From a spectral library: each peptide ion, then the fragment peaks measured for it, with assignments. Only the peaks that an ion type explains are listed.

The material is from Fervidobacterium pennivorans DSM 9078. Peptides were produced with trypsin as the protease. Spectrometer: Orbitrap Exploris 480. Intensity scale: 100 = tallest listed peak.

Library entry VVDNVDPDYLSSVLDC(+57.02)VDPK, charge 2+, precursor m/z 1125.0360
129.1024=12 [y1-H2O]
147.1127=10 [y1]
171.1488=43 [a2]
186.1237=10 [internal NV-CO]
199.1437=31 [b2]
202.0820=11 [internal DN-CO]
214.1201=11 [internal NV]
226.1543=12 [y2-H2O]
230.0771=49 [internal DN]
244.1653=100 [y2]
314.1711=22 [b3]
329.1445=62 [internal VDN]
376.1486=17 [internal PDY]
411.1890=13 [b4-NH3]
428.2130=65 [b4]
444.1720=33 [internal DNVD]
510.2535=14 [b5-NH3]
527.2847=33 [b5]
618.2932=26 [y5]
625.2842=13 [b6-NH3]
642.3057=26 [b6]
733.3184=24 [y6]
846.4014=33 [y7]
945.4743=13 [y8]
1032.5009=15 [y9]
1119.5397=50 [y10]
1232.6156=29 [y11]
1395.6831=14 [y12]
1396.6904=16 [y12 isotope]
1607.7568=72 [y14]
ID confidence: almost certain

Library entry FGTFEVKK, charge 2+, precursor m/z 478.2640
120.0806=100 [imm(F)]
129.1020=56 [y1-H2O]
130.0860=15 [y1-NH3]
147.1125=35 [y1]
177.1021=9 [a2]
205.0967=12 [b2]
221.1281=4 [internal TF-CO]
228.1703=5 [internal VK]
249.1229=6 [internal TF]
257.1968=4 [y2-H2O]
275.2072=20 [y2]
277.1195=5 [internal FE]
288.1336=3 [b3-H2O]
306.1440=3 [b3]
357.2493=17 [y3-NH3]
367.2151=3 [y6-H2O++]
374.2765=5 [y3]
378.1625=3 [internal TFE]
395.7242=4 [y7-H2O++]
435.1847=5 [internal GTFE]
469.2578=3 [precursor-H2O++]
503.3179=4 [y4]
650.3864=8 [y5]
751.4330=7 [y6]
790.4466=5 [y7-H2O]
808.4532=18 [y7]
ID confidence: almost certain